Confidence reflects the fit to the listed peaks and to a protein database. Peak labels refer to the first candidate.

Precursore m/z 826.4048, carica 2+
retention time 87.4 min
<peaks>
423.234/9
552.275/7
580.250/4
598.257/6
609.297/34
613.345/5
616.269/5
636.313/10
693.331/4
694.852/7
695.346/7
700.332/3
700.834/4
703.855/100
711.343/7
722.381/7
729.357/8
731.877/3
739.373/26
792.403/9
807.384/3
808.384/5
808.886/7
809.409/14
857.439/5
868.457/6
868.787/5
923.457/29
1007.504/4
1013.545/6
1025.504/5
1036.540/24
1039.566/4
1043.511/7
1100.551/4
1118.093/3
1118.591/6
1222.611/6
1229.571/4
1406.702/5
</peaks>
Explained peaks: y3 (423.23), y4 (552.28), y5 (609.30), y6 (722.38), y7 (809.41), y8 (923.46), y9 (1036.54), y10 (1222.61), y12 (1406.70), y12^2 (703.86), y13^2 (739.37), b6 (616.27), b7 (729.36), b10 (1043.51), b12 (1229.57), y12-H2O^2 (694.85), y12-NH3^2 (695.35), b6-H2O (598.26), b7-H2O (711.34), b10-H2O (1025.50)
Call: SSAPSWINSIGEFTR
Probability correct: 99%
Monoisotopic mass: 1650.8002 Da; Error: -3.1 ppm; Matched intensity: 76%; Bonds covered: 10 of 14; Neutral mass: 1650.795 Da; Residues the ladder does not order: P4-S5, F13-R15

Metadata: The study develops a proteomic stable isotope probing method that identifies and quantifies 15N incorporation into thousands of proteins from microbial community samples. It was validated with acid mine drainage biofilm standards of known 15N enrichment and then used to follow 15N flow from established into regrowing biofilms over time. These runs are repeat injections of one dynamic SIP sample at the first time point. The proteins underwent trypsin digestion. Spectra were acquired by CID fragmentation; the instrument was LTQ Orbitrap Velos.